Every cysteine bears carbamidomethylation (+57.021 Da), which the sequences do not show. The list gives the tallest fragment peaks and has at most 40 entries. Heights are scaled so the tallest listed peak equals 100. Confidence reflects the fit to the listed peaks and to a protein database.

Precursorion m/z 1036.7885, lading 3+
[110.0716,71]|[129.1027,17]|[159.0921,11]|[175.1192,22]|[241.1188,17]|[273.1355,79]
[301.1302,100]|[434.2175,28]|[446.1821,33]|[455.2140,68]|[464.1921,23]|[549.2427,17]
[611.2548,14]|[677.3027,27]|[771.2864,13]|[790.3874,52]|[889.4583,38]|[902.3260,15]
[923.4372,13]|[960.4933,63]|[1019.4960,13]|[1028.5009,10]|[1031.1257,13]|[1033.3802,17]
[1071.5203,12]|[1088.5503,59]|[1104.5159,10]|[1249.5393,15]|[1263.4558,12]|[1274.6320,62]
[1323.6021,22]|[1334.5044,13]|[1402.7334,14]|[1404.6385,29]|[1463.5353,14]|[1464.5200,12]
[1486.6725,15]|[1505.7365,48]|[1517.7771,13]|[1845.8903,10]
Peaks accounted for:
* 301.1302 = b2
* 273.1355 = a2
* 110.0716 = imm(H)
* 960.4933 = y8
* 1274.6320 = y10
* 1088.5503 = y9
* 790.3874 = y6
* 889.4583 = y7
* 446.1821 = b3-H2O
* 1404.6385 = y22++
* 434.2175 = y3
* 677.3027 = y5
* 464.1921 = b3
* 175.1192 = y1
* 1033.3802 = b7
* 549.2427 = y4
* 902.3260 = b6
* 1249.5393 = y20++
* 1402.7334 = y11
* 611.2548 = b4
* 1463.5353 = b11
* 1517.7771 = y12
* 1334.5044 = b10
* 923.4372 = y15++
* 1031.1257 = parent-NH3+++
* 771.2864 = b5
* 1071.5203 = y9-NH3
* 1263.4558 = b9
* 159.0921 = imm(W)
* 1845.8903 = y15
Candidates, best first:
1. HYYFCMMTEAEQDKWQAVLQDCVR, 0.99
Mods: only the fixed ones
Monoisotopic mass: 3107.3398 Da
Matched intensity: 80%
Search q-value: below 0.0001

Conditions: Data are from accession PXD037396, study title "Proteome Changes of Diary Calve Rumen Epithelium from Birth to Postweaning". Biological source: Bos taurus. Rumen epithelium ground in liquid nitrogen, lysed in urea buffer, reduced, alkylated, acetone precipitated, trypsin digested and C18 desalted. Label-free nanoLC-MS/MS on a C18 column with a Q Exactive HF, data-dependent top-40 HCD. Sample conditions: strain: Holstein; material: rumen epithelium. Digestion enzyme: trypsin. For these measurements the instrument was Q Exactive HF and fragmentation was done by HCD.